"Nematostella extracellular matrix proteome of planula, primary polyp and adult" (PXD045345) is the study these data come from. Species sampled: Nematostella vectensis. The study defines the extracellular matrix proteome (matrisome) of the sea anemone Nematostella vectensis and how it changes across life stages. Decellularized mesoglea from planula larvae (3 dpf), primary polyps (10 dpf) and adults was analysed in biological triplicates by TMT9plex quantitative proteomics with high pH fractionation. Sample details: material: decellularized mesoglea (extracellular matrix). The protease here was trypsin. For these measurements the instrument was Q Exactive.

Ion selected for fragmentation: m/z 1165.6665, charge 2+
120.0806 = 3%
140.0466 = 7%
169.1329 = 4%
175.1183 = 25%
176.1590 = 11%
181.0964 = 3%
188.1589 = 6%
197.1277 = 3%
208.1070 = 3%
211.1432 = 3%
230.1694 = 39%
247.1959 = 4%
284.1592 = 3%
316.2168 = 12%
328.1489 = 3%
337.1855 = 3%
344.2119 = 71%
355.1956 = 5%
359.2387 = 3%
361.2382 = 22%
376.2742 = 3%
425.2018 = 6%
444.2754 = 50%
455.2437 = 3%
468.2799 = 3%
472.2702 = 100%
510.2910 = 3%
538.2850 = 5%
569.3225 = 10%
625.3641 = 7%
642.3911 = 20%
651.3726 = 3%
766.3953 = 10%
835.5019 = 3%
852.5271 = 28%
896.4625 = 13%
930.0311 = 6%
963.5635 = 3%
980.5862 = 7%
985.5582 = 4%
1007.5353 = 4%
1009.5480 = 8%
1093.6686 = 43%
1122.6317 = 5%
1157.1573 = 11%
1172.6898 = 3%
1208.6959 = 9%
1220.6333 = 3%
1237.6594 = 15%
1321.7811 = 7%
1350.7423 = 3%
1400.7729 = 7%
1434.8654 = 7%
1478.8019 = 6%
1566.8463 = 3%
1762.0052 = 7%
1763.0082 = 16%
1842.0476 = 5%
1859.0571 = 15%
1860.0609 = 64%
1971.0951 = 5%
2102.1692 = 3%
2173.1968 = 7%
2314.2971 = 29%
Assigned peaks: y1 at 175.1183; y3 at 359.2387; y6 at 642.3911; y8 at 852.5271; y9 at 980.5862; y10 at 1093.6686; y11 at 1208.6959; y12 at 1321.7811; y13 at 1434.8654; y16 at 1762.0052; y17 at 1859.0571; y17 2+ at 930.0311; b1 at 344.2119; b2 at 472.2702; b3 at 569.3225; b6 at 896.4625; b7 at 1009.5480; b8 at 1122.6317; b9 at 1237.6594; b10 at 1350.7423; b11 at 1478.8019; y6-NH3 at 625.3641; y8-NH3 at 835.5019; y9-NH3 at 963.5635; b2-NH3 at 455.2437; b9-NH3 at 1220.6333; a1 at 316.2168; a2 at 444.2754; prec-NH3 2+ at 1157.1573; int. PV-CO at 169.1329; int. PV at 197.1277; int. PL at 211.1432; int. PVS at 284.1592; int. PTE at 328.1489; int. PVSA at 355.1956; int. PPTE at 425.2018; int. PVSAL at 468.2799; int. PPTEL at 538.2850; int. PPTELL at 651.3726; cleaved tag at 230.1694
Candidate peptides: {"[TMT6plex]-NQPPTELLDLQPLPVSALR": "99%"}
Molecular formula: C102[13C]4H177N26[15N]O31 | Error: -1.0 ppm | Bond coverage: 12 of 18 | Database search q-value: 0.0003 | Protein's organism: Nematostella vectensis | Residues the ladder does not order: P4-E6, P12-L13, P14-S16, A17-L18